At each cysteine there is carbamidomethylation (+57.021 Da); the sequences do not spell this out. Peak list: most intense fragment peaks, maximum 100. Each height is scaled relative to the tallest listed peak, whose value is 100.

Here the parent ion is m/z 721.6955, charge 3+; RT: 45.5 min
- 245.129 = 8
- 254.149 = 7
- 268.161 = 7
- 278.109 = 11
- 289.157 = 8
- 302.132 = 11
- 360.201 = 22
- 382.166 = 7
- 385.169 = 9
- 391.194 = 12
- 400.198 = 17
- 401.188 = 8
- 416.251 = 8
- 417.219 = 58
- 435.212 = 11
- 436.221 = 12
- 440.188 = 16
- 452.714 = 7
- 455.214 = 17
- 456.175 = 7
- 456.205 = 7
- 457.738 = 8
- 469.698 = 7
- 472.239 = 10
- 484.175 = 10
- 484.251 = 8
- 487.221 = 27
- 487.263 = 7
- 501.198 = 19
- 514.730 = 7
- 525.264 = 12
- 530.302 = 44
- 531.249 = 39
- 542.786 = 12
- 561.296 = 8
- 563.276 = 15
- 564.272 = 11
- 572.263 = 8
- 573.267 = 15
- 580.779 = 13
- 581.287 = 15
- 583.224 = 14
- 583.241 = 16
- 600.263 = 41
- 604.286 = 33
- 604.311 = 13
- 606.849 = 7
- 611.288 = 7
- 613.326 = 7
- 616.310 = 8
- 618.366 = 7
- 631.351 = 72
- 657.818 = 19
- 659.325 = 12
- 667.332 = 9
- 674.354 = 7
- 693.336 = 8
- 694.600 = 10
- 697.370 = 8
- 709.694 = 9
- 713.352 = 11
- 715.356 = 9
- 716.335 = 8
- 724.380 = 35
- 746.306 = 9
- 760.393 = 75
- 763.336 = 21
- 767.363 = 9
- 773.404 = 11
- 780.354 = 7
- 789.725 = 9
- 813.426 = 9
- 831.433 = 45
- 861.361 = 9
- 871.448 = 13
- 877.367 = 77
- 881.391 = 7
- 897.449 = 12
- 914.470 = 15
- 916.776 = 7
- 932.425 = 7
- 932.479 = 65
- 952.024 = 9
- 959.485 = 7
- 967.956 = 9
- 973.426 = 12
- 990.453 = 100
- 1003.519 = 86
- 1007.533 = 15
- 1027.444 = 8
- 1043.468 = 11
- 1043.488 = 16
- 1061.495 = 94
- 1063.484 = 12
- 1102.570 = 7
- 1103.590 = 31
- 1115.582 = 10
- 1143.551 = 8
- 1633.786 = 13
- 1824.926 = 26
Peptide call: QEENVYNLAVATAETIGAGGR - 99%
Elemental formula: C91H147N27O34; Precursor error: +2.0 ppm; Bond coverage: 15 of 20; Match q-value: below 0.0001; Protein: D-cysteine desulfhydrase (CCNA_02112, A0A0H3CB47); Measured neutral mass: 2162.065 Da
Peaks accounted for: [(990.45, "b(8)"), (1061.50, "b(9)"), (1003.52, "y(11)"), (877.37, "b(7)"), (760.39, "y(8)"), (631.35, "y(7)"), (932.48, "y(10)"), (417.22, "y(5)"), (831.43, "y(9)"), (530.30, "y(6)"), (600.26, "b(5)"), (360.20, "y(4)"), (763.34, "b(6)"), (501.20, "b(4)"), (400.20, "y(5)-NH3"), (583.24, "b(5)-NH3"), (1043.49, "b(9)-H2O"), (914.47, "y(10)-H2O"), (1633.79, "b(15)"), (542.79, "y(12)-H2O^2"), (973.43, "b(8)-NH3"), (773.40, "y(16)-H2O^2"), (484.18, "b(4)-NH3"), (746.31, "b(6)-NH3"), (813.43, "y(9)-H2O"), (1143.55, "b(10)-NH3"), (457.74, "y(10)-H2O^2"), (289.16, "y(3)"), (1102.57, "y(12)")]

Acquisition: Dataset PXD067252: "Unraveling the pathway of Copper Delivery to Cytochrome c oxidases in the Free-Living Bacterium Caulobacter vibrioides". This sample is of Caulobacter vibrioides NA1000 origin. The digesting enzyme was trypsin. Instrument for these spectra: timsTOF Pro.